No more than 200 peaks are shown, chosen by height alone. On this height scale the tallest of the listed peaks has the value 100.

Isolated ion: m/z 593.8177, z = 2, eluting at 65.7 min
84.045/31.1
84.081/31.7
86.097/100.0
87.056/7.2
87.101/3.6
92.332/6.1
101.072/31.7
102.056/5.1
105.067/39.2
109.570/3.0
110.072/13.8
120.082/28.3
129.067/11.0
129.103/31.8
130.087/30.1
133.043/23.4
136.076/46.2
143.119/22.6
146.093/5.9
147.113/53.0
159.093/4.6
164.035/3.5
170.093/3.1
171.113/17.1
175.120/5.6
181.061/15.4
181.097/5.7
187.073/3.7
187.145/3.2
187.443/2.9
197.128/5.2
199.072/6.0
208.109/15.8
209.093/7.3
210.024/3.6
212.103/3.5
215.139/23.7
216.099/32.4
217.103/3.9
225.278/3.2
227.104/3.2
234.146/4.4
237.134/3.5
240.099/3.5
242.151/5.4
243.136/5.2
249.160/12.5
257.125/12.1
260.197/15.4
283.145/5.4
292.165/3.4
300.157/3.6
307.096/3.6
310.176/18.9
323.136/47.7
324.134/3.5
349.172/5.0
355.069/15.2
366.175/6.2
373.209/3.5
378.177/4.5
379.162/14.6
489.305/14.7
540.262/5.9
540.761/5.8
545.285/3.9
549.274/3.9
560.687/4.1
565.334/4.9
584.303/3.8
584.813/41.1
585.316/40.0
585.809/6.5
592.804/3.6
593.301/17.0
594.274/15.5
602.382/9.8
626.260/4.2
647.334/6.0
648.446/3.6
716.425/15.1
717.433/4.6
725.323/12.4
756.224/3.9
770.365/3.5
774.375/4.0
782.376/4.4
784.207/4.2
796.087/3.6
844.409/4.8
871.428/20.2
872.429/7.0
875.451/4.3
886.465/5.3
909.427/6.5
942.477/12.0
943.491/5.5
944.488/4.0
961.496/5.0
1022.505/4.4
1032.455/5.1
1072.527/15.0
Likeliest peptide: QPNMNLTQLK, very strong, 99%
PTMs: none
Formula: C50H87N15O16S
Monoisotopic mass: 1185.6176 Da
Precursor mass error: +2.7 ppm
Matched intensity: 44%
Source protein: Serum paraoxonase/arylesterase 2 (Pon2, Q62086)
Residues: 250-259
Residues the ladder does not order: Q1-P2, N3-M4, T7-Q8
Fragment annotation: y1+ +K 147.113, y2+ +L 260.197, y4+ +TQ 489.305, y5+ +L 602.382, y6+ +N 716.425, y8+ +NM 961.496, y1-H2O+ 129.103, y1-NH3+ 130.087, b2-H2O+ 208.109, b2-NH3+ 209.093, b3-NH3+ 323.136, b8-H2O+ 909.427, b9-H2O+ 1022.505, a1+ 101.072, precursor-H2O++ 584.813, imm Q-NH3 84.045, imm K-NH3 84.081, imm L/I 86.097, imm N 87.056, imm L/I M+1 87.101, precursor-H2O++ M+1 585.316, y6+ M+1 717.433

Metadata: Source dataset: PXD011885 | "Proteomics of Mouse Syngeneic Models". Source species: Mus musculus. Ten commonly used mouse syngeneic tumor models were characterised by proteomics, alongside genomics and transcriptomics, to compare them with human tumors for immuno-oncology model selection. Cells grown in vitro and tumors grown in immunocompetent strain-matched mice were split into membrane-enriched and soluble fractions. These runs are membrane fractions, one per model. Sample details: strain: RENCA; tumor type: renal cancer; extract: membrane-enriched fraction. The sample was digested using trypsin. Peptides were fragmented with HCD and the spectra were recorded on Q Exactive.